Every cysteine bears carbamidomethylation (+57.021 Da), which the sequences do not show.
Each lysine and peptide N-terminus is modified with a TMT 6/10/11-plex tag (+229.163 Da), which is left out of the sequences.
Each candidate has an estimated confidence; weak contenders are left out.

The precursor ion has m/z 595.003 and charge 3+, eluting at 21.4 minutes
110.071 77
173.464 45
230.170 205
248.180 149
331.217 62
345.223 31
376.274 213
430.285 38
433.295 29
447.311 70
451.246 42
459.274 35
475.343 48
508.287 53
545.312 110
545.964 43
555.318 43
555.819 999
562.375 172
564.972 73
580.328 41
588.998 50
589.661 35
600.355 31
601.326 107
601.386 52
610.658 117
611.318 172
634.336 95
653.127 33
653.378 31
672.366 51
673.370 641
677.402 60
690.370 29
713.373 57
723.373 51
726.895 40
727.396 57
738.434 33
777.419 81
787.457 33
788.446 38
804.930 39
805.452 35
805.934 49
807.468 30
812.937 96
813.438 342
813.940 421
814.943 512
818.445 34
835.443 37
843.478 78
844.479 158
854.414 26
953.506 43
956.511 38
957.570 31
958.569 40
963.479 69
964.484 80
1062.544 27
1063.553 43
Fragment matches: -
What it could be: no reliable match
Neutral mass: 1781.987 Da

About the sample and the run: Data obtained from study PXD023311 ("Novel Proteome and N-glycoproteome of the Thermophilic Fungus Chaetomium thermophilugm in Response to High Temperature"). The sample was sourced from Thermochaetoides thermophila. Recorded for this sample: strain: CGMCC 3.17990; material: mycelium; medium: CCM medium; time: 3 days growth; temperature: 30, 50 and 55 °C mixed in one TMT set; fraction: 17. Digestion was done with trypsin. Data were collected with HCD fragmentation on Q Exactive Plus.